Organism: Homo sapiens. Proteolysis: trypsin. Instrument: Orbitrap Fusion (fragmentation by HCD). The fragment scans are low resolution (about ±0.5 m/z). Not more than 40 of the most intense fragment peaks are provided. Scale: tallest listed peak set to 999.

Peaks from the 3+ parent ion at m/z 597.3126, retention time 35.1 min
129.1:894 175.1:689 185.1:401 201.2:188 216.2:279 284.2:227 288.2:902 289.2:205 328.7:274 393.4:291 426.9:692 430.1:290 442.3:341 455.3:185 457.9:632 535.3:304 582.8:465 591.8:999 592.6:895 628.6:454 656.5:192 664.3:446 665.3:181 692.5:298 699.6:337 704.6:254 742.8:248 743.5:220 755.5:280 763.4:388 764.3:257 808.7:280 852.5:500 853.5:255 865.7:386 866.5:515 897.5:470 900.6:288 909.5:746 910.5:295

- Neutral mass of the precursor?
  The value is 1788.916 Da, the product of (m/z − 1.00728) and 3.

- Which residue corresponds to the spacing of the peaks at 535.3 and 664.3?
  A difference of 129.0 is observed; it matches glutamate (E), residue mass 129.0.

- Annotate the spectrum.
  175.1 = y1; 535.3 = y4; 664.3 = y5; 763.4 = y6; 656.5 = b5; 328.7 = b5^2; 393.4 = b6^2; 457.9 = b7^2; 628.6 = b10^2; 692.5 = b11^2; 742.8 = b12^2; 288.2 = y2-18; 129.1 = a1; 808.7 = b13^2 or y13-18^2; 591.8 = parent-18^3; 665.3 = y5 13C

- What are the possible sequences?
  RTRLEEEIVEQTMR, 99%